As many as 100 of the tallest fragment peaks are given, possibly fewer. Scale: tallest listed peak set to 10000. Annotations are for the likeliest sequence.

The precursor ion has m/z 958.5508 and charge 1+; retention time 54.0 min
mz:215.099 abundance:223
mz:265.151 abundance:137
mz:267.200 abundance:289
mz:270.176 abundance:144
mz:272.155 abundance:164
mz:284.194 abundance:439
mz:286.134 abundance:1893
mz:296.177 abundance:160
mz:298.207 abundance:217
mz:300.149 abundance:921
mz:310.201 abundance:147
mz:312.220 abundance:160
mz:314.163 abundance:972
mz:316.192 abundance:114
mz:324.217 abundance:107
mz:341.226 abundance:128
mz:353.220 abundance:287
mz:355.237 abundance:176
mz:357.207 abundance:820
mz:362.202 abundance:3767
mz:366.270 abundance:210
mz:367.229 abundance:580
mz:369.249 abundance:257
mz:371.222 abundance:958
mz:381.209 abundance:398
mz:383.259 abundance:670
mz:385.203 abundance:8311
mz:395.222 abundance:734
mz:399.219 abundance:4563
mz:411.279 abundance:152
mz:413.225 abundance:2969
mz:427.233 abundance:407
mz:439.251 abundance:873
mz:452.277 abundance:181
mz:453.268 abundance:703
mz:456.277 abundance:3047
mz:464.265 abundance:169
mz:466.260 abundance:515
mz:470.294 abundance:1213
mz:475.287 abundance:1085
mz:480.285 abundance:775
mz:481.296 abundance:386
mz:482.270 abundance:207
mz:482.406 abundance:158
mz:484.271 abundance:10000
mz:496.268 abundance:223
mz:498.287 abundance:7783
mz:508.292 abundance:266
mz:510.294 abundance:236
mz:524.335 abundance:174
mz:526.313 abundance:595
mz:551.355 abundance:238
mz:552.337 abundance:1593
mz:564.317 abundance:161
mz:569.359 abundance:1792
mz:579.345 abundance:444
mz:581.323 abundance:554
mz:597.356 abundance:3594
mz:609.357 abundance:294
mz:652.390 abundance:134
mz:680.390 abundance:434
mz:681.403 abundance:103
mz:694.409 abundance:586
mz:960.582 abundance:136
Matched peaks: [(265.15, "y2 +VF"), (362.20, "y3 +P"), (475.29, "y4 +I"), (298.21, "b3 +VVV"), (413.23, "b4 +D"), (484.27, "b5 +A"), (597.36, "b6 +I"), (694.41, "b7 +P"), (395.22, "b4-H2O"), (466.26, "b5-H2O"), (579.35, "b6-H2O"), (456.28, "a5"), (569.36, "a6"), (286.13, "int(VDA)"), (300.15, "int(DAI)"), (314.16, "int(VVD)"), (385.20, "int(VVDA)"), (399.22, "int(VDAI)")]
First choice: VVVDAIPVF
Confidence: almost certain
Lower-ranked matches: none
Formula: C47H75N9O12; Mass error: -10.4 ppm; Share of listed intensity explained: 65%; Bonds covered: 5 of 8; Protein match: E3 ubiquitin-protein ligase TRIP12 (TRIP12, Q14669); Residues the ladder does not order: V8-F9

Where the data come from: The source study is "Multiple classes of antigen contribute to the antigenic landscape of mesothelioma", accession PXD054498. This sample is of Homo sapiens origin. Sample details: material: pleural effusion cells; clinical group: epithelioid malignant pleural mesothelioma; extract: HLA class I peptides (W6/32 immunoprecipitation). Digestion: none; peptides measured without protease treatment. Instrument: Bruker Daltonics timsTOF series.